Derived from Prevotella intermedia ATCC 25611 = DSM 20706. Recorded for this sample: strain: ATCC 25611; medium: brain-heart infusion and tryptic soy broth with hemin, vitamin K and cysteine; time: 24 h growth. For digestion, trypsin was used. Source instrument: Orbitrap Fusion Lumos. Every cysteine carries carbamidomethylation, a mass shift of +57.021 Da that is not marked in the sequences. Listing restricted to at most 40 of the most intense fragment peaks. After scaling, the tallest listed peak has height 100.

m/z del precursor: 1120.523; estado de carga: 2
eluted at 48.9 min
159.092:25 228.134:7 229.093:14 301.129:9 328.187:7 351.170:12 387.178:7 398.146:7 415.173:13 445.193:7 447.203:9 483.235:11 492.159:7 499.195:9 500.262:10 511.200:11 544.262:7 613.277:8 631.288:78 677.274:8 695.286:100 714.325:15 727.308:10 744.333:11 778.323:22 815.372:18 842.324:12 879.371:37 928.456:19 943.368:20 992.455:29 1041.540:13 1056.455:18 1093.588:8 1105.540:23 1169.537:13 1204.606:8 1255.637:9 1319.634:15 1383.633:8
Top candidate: INGGWTDIDVIITM(+15.99)PSCM(+15.99)GK
Confidence: 99%
Modified residues: oxidation on M14 and oxidation on M18
Elemental formula: C95H154N24O32S3
Explained intensity: 79%
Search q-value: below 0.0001
Protein match: Large ribosomal subunit protein uL1 (rplA, A0A0H5B650)
Residues: 104-123
Residues the ladder does not order: I1-N2, G3-D7, D9-V10, P15-S16, M18-K20
Peaks accounted for: imm. W = 159.092 | b2 = 228.134 | internal-NGG = 229.093 | internal-GGW = 301.129 | internal-IDV = 328.187 | y3 = 351.170 | internal-NGGW = 415.173 | internal-TDID = 445.193 | y4-CH4SO = 447.203 | internal-M(+15.99)PSC = 492.159 | y4 = 511.200 | y6-CH4SO = 631.288 | y6-H2O = 677.274 | y6 = 695.286 | b7-NH3 = 727.308 | b7 = 744.333 | y7-CH4SO = 778.323 | y7 = 842.324 | y8-CH4SO = 879.371 | y8 = 943.368 | y9-CH4SO = 992.455 | y9 = 1056.455 | y10-CH4SO = 1105.540 | y10 = 1169.537 | y11-CH4SO = 1204.606 | y12-CH4SO = 1319.634 | y12 = 1383.633